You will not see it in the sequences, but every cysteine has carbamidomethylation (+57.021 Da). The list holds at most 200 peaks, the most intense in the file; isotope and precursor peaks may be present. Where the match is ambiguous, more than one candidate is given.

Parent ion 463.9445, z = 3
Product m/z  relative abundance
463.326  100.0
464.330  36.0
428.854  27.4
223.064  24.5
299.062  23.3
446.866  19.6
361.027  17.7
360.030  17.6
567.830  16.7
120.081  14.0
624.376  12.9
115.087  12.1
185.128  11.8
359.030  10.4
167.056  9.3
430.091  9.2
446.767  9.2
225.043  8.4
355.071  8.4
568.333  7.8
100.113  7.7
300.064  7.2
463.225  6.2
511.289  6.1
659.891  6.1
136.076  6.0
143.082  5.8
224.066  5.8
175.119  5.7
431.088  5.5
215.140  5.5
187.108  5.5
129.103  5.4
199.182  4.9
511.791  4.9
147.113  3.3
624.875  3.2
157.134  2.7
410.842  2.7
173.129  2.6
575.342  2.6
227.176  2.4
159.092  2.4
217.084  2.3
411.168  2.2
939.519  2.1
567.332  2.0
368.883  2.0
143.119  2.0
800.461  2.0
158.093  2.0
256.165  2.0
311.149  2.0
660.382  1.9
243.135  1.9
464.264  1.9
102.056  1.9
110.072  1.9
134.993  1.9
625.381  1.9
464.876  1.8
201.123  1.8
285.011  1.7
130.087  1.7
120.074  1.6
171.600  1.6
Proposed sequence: AALLELWELR[Label:13C(6)15N(4)]R[Label:13C(6)15N(4)]
Estimated probability: 99%
Explained intensity: 19%
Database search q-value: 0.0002
Residues whose order the peaks leave open: L6-R10
Annotation: 102.056 [E immonium] | 115.087 [a2] | 143.082 [b2] | 159.092 [W immonium] | 185.128 [y1] | 256.165 [b3] | 446.767 [y6++] | 511.289 [y7++] | 511.791 [y7++ isotope] | 567.830 [y8++] | 568.333 [y8++ isotope] | 624.376 [y9++] | 624.875 [y9++ isotope] | 625.381 [y9++ 2nd isotope] | 659.891 [y10++]

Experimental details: Digest: trypsin. Instrument = Q Exactive; fragmentation = HCD.